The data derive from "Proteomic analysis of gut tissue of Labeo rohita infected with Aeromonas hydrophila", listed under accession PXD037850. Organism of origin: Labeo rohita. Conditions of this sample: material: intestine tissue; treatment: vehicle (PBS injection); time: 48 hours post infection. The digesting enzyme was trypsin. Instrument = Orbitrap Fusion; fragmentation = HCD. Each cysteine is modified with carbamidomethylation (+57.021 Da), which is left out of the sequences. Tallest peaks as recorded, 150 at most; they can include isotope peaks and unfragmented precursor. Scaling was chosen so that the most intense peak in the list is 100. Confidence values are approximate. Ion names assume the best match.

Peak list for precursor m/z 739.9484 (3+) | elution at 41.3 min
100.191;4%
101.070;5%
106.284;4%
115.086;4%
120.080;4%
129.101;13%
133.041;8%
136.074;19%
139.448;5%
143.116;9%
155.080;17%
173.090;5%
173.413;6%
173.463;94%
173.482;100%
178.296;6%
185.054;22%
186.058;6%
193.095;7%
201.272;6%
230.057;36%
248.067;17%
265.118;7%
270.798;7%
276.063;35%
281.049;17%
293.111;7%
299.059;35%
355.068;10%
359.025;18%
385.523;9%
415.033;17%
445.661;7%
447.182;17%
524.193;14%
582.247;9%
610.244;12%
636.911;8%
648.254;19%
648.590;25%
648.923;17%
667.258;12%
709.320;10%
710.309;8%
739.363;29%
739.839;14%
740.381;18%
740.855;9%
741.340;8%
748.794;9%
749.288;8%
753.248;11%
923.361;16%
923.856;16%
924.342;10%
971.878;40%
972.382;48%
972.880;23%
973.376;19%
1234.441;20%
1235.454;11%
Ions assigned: y_4 (524.193); y_6 +ND (753.248); y_7²⁺ +H (445.661); y_10 +ETN (1234.441); y_11²⁺ +V (667.258); y_12²⁺ +Y (748.794); y_15²⁺ +GYE (923.361); y_16²⁺ +P (971.878); y_16³⁺ (648.254); b_2 +CD (276.063); y_1-H2O (129.101); a_1 (133.041); a_2 (248.067); int(PGYE) (447.182); int(PGYEY) (610.244); Y immonium (136.074); y_16³⁺ isotope (648.590); y_16³⁺ 2nd isotope (648.923); y_15²⁺ isotope (923.856); y_16²⁺ isotope (972.382); y_16²⁺ 2nd isotope (972.880); y_16²⁺ 3rd isotope (973.376); y_10 isotope (1235.454)
Best match: CDPGYEYVETNHNDCCGK (highly likely)
Formula: C89H128N26O35S3; Theoretical neutral mass: 2216.8198 Da; Matched intensity: 41%